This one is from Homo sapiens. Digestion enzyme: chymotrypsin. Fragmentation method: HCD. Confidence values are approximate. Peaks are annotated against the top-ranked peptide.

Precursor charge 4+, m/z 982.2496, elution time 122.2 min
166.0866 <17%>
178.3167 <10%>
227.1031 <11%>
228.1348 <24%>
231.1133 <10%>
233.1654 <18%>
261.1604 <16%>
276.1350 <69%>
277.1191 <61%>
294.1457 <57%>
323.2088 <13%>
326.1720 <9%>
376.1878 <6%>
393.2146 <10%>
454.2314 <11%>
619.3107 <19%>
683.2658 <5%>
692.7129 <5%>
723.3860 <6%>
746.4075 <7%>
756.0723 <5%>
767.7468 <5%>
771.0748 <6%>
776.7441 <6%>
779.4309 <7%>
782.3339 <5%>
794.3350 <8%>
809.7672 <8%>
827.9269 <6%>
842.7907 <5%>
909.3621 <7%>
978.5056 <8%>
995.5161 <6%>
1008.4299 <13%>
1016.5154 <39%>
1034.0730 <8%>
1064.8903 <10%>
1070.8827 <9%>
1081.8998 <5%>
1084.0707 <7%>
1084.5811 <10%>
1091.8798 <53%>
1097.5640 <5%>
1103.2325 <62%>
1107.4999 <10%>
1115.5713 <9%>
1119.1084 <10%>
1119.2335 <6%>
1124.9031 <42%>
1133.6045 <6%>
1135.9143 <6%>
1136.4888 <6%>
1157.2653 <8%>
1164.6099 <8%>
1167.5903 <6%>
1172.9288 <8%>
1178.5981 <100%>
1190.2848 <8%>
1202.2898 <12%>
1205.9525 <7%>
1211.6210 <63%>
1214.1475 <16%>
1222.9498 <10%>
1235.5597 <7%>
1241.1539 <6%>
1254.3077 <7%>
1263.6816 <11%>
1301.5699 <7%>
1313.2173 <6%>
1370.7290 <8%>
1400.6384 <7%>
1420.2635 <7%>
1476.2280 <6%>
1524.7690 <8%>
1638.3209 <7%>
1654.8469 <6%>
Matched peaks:
| m/z | ion |
|---|---|
| 166.0866 | y1 |
| 294.1457 | y2 |
| 393.2146 | y3 |
| 619.3107 | y5 |
| 1301.5699 | y11 |
| 1400.6384 | y12 |
| 261.1604 | b2 |
| 1034.0730 | b18^2 |
| 1164.6099 | b20^2 |
| 776.7441 | b20^3 |
| 1214.1475 | b21^2 |
| 809.7672 | b21^3 |
| 1263.6816 | b22^2 |
| 842.7907 | b22^3 |
| 1313.2173 | b23^2 |
| 1370.7290 | b24^2 |
| 1420.2635 | b25^2 |
| 1064.8903 | b28^3 |
| 1103.2325 | b29^3 |
| 1178.5981 | b31^3 |
| 1211.6210 | b32^3 |
| 1254.3077 | b33^3 |
| 276.1350 | y2-H2O |
| 277.1191 | y2-NH3 |
| 376.1878 | y3-NH3 |
| 233.1654 | a2 |
| 227.1031 | PE internal |
| 228.1348 | VQ internal |
| 323.2088 | PPK internal |
| 326.1720 | PEV internal |
| 454.2314 | PEVQ internal |
Best candidate: LFPPKPKDTLM[+15.9949]ISRTPEVTC[+57.0215]VVVDVSHEDPEVQF (90%)
Modifications: oxidation on M11 and carbamidomethylation on C20 | Chemical formula: C175H277N43O55S2 | Monoisotopic mass: 3924.9642 Da | Matched intensity: 60% | Backbone bonds with an ion: 13 of 33 | Observed mass: 3924.969 Da